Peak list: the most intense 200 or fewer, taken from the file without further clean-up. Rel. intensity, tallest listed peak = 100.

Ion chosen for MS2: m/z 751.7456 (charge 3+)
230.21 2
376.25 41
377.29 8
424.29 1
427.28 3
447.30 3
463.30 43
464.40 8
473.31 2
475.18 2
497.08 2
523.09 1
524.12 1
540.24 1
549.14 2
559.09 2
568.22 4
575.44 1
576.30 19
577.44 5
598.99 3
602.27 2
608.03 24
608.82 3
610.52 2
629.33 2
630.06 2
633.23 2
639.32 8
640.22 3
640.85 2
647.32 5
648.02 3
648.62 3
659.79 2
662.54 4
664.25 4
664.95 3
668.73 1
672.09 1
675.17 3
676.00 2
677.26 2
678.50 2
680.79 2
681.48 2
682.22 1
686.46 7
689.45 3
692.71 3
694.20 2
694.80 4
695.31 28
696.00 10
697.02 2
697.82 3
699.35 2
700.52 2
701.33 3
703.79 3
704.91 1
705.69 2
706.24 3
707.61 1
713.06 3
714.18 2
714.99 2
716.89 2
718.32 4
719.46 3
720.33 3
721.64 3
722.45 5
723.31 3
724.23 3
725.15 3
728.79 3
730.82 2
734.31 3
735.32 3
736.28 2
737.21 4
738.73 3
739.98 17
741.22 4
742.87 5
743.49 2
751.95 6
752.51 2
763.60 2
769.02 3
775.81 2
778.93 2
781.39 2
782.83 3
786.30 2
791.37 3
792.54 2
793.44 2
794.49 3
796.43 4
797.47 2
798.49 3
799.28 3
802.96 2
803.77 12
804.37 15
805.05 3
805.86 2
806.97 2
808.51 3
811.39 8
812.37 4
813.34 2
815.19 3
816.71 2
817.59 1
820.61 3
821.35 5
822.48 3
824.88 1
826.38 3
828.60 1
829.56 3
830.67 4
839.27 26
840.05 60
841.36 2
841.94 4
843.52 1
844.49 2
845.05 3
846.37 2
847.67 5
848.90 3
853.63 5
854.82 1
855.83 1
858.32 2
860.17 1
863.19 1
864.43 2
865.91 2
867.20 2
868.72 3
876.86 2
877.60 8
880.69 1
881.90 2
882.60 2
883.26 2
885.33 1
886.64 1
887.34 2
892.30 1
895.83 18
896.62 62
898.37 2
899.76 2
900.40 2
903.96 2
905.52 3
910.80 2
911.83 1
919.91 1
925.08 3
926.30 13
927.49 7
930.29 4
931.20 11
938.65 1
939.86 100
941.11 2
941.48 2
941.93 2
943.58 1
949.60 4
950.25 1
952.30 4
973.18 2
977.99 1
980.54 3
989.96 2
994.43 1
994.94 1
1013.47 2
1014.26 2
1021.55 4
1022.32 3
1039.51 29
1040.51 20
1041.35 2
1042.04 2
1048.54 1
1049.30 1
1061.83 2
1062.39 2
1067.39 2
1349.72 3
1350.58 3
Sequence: LGPEEITADIPNVGEAALSK[TMT6plex] 99%
Elemental formula: C96[13C]4H166N23[15N]O34
Calculated mass: 2252.2103 Da
Mass error: +2.1 ppm
Explained intensity: 43%
Protein: DNA-directed RNA polymerase subunit beta (rpoB, P0A8V4)
Position in protein: 845-864
Taxon: Escherichia coli
Residues whose order the peaks leave open: L1-I6, T7-A8, P11-V13, G14-A16
Marked peaks:
m/z 939.86: b19++
m/z 463.30: y2
m/z 376.25: y1
m/z 1039.51: b10
m/z 695.31: b14-H2O++ or b14-NH3++
m/z 839.27: b17++
m/z 608.03: y10++
m/z 1040.51: b10 isotope
m/z 576.30: y3
m/z 895.83: b18++
m/z 804.37: b16++
m/z 926.30: b9
m/z 811.39: b8
m/z 639.32: b6
m/z 464.40: y2 isotope
m/z 377.29: y1 isotope
m/z 927.49: b9 isotope
m/z 647.32: y4
m/z 577.44: y3 isotope
m/z 812.37: b8 isotope
m/z 640.22: b6 isotope
m/z 1349.72: b13
m/z 1350.58: b13 isotope

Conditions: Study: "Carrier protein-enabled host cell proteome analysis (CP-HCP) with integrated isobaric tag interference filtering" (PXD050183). Organism of origin: Escherichia coli. Digestion protease: trypsin. Run on Orbitrap Fusion, fragmented with CID. Fragment m/z values are accurate only to about 0.5.